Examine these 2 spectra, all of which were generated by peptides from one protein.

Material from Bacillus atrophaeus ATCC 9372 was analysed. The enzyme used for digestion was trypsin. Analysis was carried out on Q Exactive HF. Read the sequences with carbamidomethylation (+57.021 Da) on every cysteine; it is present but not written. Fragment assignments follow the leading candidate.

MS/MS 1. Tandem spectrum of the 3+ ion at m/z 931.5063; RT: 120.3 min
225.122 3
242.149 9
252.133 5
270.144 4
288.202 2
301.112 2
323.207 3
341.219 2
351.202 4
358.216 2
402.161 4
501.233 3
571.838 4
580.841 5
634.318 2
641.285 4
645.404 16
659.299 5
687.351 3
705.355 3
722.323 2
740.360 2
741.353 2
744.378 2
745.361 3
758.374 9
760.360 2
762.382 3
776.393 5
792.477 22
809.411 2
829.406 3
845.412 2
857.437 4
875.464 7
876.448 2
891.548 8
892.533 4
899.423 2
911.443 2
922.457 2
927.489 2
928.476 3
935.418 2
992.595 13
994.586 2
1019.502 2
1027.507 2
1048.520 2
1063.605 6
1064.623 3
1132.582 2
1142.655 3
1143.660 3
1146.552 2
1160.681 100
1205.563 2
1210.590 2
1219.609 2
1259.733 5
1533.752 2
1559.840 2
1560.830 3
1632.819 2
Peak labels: 288.20 y2 | 645.40 y5 | 323.21 y5^2 | 792.48 y6 | 891.55 y7 | 992.60 y8 | 1160.68 y10 | 580.84 y10^2 | 1259.73 y11 | 1559.84 y15 | 242.15 b2 | 705.36 b7 | 776.39 b8 | 875.46 b9 | 1019.50 b11 | 1132.58 b12 | 1533.75 b17 | 1632.82 b18 | 1142.66 y10-H2O | 1143.66 y10-NH3 | 571.84 y10-H2O^2 | 225.12 b2-NH3 | 687.35 b7-H2O | 758.37 b8-H2O | 857.44 b9-H2O | 252.13 internal PAT-H2O | 270.14 internal PAT | 301.11 internal GGGE | 1560.83 y15 M+1
Call: IQYGGSVAVSGLTGGGEVPATVFPFILR
Conf.: 0.99

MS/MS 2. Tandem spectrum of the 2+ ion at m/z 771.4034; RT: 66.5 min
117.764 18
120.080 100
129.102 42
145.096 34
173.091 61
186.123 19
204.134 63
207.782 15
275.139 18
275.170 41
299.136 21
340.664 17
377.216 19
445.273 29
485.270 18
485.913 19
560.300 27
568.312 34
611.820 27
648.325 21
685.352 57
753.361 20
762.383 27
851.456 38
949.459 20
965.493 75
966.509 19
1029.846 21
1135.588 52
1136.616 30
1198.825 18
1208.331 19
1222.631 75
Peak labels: 204.13 y2 | 275.17 y3 | 445.27 y5 | 560.30 y6 | 851.46 y8 | 965.49 y9 | 1135.59 y11 | 568.31 y11^2 | 1222.63 y12 | 611.82 y12^2 | 685.35 y13^2 | 173.09 b2 | 129.10 y1-H2O | 186.12 y2-H2O | 145.10 a2 | 762.38 precursor-H2O^2 | 120.08 imm F
Call: TAFSGINYKDGLAGK
Conf.: 0.99

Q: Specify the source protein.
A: Oxidoreductase (BATR1942_02770, A0ABM5LUQ6).

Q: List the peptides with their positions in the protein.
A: TAFSGINYKDGLAGK (38-52), IQYGGSVAVSGLTGGGEVPATVFPFILR (237-264).

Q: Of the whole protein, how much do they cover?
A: A total of 43 of 330 residues (13%).